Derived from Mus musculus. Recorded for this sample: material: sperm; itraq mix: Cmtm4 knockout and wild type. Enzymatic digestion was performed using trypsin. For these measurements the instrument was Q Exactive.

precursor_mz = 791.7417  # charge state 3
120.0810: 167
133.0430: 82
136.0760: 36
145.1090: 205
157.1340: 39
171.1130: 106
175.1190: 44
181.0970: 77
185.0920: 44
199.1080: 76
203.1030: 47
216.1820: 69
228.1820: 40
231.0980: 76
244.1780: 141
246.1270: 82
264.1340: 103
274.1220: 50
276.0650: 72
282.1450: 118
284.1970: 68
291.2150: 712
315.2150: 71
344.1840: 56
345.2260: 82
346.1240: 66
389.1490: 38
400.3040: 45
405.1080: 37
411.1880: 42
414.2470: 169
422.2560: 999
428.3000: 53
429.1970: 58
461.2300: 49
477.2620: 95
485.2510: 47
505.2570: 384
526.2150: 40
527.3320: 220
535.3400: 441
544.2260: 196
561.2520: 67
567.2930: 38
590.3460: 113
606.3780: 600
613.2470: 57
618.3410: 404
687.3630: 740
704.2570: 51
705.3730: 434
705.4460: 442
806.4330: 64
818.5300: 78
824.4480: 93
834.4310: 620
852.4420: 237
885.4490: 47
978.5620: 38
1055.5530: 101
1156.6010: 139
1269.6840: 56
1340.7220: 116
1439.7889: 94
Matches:
1) [+144.1021]-VTC[+57.0215]ISFPTTEDC[+57.0215]IVAIMK[+144.1021] (prob. 99%)
Monoisotopic mass: 2372.2033 Da
Bond coverage: 13 of 17
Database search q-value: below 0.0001
Protein: Lactotransferrin (Ltf, P08071)
Residues: 387-404
Species: Mus musculus
Observed mass: 2372.203 Da
Ion assignments: 120.08 F immonium, 133.04 C(cam) immonium, 145.11 whole tag, 171.11 internal VA, 181.10 internal PT-H2O, 185.09 internal TT-H2O, 199.11 internal PT, 203.10 internal TT, 216.18 a1, 231.10 internal TE, 244.18 b1, 246.13 internal C[+57.0215]I-CO, 274.12 internal C[+57.0215]I, 276.07 internal DC[+57.0215], 284.20 internal IVA, 291.22 y1, 345.23 b2, 346.12 internal TED, 389.15 internal DC[+57.0215]I, 405.11 internal EDC[+57.0215], 422.26 y2, 429.20 internal PTTE, 477.26 a3, 505.26 b3, 535.34 y3, 544.23 internal PTTED, 590.35 a4, 606.38 y4, 618.34 b4, 687.36 b5-H2O, 704.26 internal PTTEDC[+57.0215], 705.37 b5, 705.45 y5, 818.53 y6, 824.45 a6, 834.43 b6-H2O, 852.44 b6, 978.56 y7